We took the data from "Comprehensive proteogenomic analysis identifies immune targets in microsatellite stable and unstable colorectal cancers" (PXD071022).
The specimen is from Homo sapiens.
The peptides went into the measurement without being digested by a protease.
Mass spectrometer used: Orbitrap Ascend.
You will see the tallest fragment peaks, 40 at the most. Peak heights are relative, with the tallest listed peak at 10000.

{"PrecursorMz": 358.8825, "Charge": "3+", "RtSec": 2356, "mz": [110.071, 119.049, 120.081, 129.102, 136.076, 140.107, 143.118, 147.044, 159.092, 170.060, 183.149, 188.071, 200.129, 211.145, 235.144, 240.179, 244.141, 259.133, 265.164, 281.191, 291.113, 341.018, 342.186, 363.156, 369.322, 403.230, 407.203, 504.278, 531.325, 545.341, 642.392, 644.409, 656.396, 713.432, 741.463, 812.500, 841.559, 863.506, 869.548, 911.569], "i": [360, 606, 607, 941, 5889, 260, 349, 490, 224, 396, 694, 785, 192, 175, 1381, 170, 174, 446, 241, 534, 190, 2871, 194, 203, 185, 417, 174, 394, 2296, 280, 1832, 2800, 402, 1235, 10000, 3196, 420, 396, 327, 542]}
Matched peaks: imm Y 136.08 | PL-CO internal 183.15 | PL internal 211.15 | a2 235.14 | y3 403.23 | y4 531.33 | y5 644.41 | y6 741.46 | y7 812.50 | y8 911.57
Call: YVAPLKREV
Posterior probability: 99%
Modified residues: none | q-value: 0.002 | From protein: Kelch-like protein 22 (KLHL22, Q53GT1) | Protein positions: 428-436 | Precursor neutral mass: 1073.626 Da